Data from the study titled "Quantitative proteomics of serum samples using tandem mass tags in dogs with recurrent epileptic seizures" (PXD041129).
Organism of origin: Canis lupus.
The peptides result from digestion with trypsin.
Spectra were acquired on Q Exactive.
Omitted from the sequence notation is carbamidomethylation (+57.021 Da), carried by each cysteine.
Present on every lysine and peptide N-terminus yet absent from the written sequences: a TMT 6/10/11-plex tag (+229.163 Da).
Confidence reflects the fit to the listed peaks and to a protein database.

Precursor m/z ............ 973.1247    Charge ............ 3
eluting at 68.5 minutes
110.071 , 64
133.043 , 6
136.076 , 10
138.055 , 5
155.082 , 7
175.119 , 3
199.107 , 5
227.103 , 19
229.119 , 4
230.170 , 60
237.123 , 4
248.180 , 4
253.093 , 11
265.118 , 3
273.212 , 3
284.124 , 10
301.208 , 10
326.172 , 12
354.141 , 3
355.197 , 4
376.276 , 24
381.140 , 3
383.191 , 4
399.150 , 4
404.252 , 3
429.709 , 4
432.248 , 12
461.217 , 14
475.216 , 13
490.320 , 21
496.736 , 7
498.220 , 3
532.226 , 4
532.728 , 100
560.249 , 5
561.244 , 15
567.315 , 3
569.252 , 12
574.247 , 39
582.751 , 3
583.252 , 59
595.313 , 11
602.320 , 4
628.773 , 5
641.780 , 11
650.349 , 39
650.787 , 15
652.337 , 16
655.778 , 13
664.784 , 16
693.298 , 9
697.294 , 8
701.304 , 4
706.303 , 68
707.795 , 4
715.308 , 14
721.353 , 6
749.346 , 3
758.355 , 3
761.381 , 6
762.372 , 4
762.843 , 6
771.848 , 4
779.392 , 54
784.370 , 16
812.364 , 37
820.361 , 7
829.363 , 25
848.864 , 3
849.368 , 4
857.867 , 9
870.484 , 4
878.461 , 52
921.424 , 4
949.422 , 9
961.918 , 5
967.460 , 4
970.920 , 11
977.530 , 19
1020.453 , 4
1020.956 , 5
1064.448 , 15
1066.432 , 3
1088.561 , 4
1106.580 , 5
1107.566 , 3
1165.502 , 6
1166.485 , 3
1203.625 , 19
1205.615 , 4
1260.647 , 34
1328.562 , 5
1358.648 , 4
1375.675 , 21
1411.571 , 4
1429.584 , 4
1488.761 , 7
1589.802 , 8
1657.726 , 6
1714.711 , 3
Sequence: AMYGCHDTYTLDGPEVVECNK (99%)
Formula: C119[13C]8H195N29[15N]2O41S3
Explained intensity: 85%
Cleavages seen: 20 of 20
From protein: Beta-2-glycoprotein 1 (APOH, P33703)
Protein positions: 230-250
Measured neutral mass: 2916.352 Da
Interpreted peaks: 376.276 is y1+, 490.320 is y2+, 650.349 is y3+, 779.392 is y4+, 878.461 is y5+, 977.530 is y6+, 1106.580 is y7+, 1203.625 is y8+, 602.320 is y8++, 1260.647 is y9+, 1375.675 is y10+, 1488.761 is y11+, 1589.802 is y12+, 301.208 is b1+, 432.248 is b2+, 595.313 is b3+, 652.337 is b4+, 812.364 is b5+, 949.422 is b6+, 475.216 is b6++, 1064.448 is b7+, 532.728 is b7++, 1165.502 is b8+, 583.252 is b8++, 1328.562 is b9+, 664.784 is b9++, 715.308 is b10++, 771.848 is b11++, 1657.726 is b12+, 829.363 is b12++, 857.867 is b13++, 970.920 is b15++, 1020.453 is b16++, 761.381 is y4-H2O+, 762.372 is y4-NH3+, 1088.561 is y7-H2O+, 1358.648 is y10-NH3+, 574.247 is b8-H2O++, 655.778 is b9-H2O++, 706.303 is b10-H2O++, 762.843 is b11-H2O++, 820.361 is b12-H2O++, 848.864 is b13-H2O++, 961.918 is b15-H2O++, 273.212 is a1+, 404.252 is a2+, 567.315 is a3+, 784.370 is a5+, 921.424 is a6+, 155.082 is GP internal, 199.107 is PE-CO internal, 227.103 is PE internal, 229.119 is LD internal, 237.123 is TY-CO internal, 253.093 is HD internal, 265.118 is TY internal, 284.124 is GPE internal, 326.172 is PEV internal, 354.141 is HDT internal, 383.191 is LDGP internal, 399.150 is DGPE internal, 110.071 is imm(H), 133.043 is imm(C(cam)), 136.076 is imm(Y), 230.170 is tag ion, 849.368 is b13-H2O++ iso1, 1020.956 is b16++ iso1